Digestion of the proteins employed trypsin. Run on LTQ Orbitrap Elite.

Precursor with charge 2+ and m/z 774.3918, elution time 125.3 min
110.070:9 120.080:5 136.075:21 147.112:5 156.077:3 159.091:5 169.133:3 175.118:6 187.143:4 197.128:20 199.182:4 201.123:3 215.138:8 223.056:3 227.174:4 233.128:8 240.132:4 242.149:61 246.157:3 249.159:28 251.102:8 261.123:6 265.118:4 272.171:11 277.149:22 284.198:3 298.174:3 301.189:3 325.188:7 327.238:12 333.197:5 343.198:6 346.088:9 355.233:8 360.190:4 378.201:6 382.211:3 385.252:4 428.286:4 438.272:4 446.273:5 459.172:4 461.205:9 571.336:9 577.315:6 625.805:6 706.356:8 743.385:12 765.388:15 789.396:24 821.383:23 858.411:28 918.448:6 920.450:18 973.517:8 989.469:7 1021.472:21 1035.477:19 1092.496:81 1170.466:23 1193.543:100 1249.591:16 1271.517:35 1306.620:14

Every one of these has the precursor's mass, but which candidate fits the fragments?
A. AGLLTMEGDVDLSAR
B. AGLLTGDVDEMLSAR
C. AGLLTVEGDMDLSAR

AGLLTGDVDEMLSAR, candidate B.

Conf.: very high
Marked peaks: y(1) (175.118), internal LT-CO (187.143), internal LT-H2O (197.128), internal LL-CO (199.182), internal LS (201.123), internal LT (215.138), internal LL (227.174), b(3) (242.149), y(2) (246.157), internal GLL (284.198), a(4) (327.238), b(4) (355.233), b(5)-H2O (438.272), y(4) (446.273), internal DVDE (459.172), internal EMLS (461.205), y(5) (577.315), y(6) (706.356), precursor-H2O++ (765.388), y(7) (821.383), y(8) (920.450), y(9) (1035.477), y(10) (1092.496), y(11) (1193.543), y(12) (1306.620)